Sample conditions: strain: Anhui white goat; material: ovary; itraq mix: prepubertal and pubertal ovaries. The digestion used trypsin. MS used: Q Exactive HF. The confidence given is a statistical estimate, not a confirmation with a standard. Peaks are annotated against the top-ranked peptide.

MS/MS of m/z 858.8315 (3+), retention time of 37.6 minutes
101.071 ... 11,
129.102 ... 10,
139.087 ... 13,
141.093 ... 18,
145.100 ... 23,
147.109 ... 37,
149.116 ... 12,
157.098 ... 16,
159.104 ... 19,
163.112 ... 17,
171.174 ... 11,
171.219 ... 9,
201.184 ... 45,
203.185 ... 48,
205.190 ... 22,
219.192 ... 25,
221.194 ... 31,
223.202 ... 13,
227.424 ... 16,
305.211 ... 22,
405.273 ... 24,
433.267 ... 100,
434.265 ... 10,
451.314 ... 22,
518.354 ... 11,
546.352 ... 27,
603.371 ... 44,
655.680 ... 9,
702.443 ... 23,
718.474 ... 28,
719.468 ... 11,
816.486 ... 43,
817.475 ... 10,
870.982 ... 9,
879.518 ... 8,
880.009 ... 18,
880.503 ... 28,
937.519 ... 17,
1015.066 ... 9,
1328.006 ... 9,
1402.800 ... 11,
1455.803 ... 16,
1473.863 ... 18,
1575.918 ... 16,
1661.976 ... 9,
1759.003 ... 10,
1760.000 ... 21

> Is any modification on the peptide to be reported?
Yes, the peptide has an iTRAQ 8-plex tag on the N-terminus and an iTRAQ 8-plex tag on K19.

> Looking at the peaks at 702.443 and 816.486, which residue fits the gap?
They sit 114.043 apart, and that matches asparagine (N) (residue mass 114.043).

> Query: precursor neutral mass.
2573.473 Da, which is the difference m/z − 1.00728 multiplied by 3.

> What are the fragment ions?
- y1 +K[iTRAQ8plex], 451.314
- y4 +PGL, 718.474
- y11, 1473.863
- y13 +ST, 1661.976
- y14 +P, 1759.003
- y14^2, 880.009
- y17^2 +GVN, 1015.066
- b1 +[iTRAQ8plex]-Q, 433.267
- b2 +L, 546.352
- b3 +G, 603.371
- b4 +V, 702.443
- b5 +N, 816.486
- y14-18^2, 870.982
- a1, 405.273
- a2, 518.354
- int(GV-28), 129.102
- int(GV), 157.098
- immonium Q, 101.071
- whole tag, 305.211
- y14^2 iso1, 880.503

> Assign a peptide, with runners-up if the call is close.
1) [iTRAQ8plex]-QLGVNPSTAGTQELRPGLK[iTRAQ8plex] | confident, 99%

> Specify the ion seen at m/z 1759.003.
Assignment for m/z 1759.003: y14, i.e. the last 14 residues (PSTAGTQELRPGLK), charge 1+.

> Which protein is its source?
Bifunctional polynucleotide phosphatase/kinase (PNKP, A0A8C2S4J5), residues 82 to 100.

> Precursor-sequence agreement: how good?
Calculated m/z: 858.8323; error: -0.9 ppm.